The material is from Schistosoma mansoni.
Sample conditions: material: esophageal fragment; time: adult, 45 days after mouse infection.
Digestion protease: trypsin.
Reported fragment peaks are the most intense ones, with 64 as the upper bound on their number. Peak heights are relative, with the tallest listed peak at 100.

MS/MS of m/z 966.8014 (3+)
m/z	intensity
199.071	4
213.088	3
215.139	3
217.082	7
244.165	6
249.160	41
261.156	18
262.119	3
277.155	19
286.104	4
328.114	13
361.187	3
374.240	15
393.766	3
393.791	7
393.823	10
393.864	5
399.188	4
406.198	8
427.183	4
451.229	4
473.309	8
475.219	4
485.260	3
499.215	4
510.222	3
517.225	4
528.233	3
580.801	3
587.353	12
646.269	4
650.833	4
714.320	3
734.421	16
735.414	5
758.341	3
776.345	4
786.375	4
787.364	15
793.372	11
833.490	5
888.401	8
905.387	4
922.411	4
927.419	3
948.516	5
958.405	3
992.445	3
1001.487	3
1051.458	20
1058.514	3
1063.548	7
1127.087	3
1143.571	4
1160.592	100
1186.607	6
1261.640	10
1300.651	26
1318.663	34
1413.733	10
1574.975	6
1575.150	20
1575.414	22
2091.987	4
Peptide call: YLESSNVEELSSELGTPN(deam)DVFNVINK
Confidence: very high
Modifications: deamidation on N18; Monoisotopic mass: 2897.3818 Da; Cleavages seen: 16 of 25; Neutral mass: 2897.382 Da; Stretches of unproven order: Y1-L2, S4-V7, L10-L14, N25-K26
Labelled peaks:
199.07 → int. ES-18
213.09 → int. PN(deam)
217.08 → int. ES
249.16 → a2
261.16 → y2
262.12 → int. FN
277.16 → b2
328.11 → int. PN(deam)D
361.19 → int. VFN
374.24 → y3
406.20 → b3
427.18 → int. PN(deam)DV
473.31 → y4
475.22 → b4-18
580.80 → y10(2+)
587.35 → y5
650.83 → y12-18(2+)
734.42 → y6
776.35 → b7-17
793.37 → b7
833.49 → y7
905.39 → b8-17
922.41 → b8
948.52 → y8
1051.46 → b9
1063.55 → y9
1143.57 → y10-17
1160.59 → y10
1261.64 → y11
1300.65 → y12-18
1318.66 → y12
1413.73 → y13-18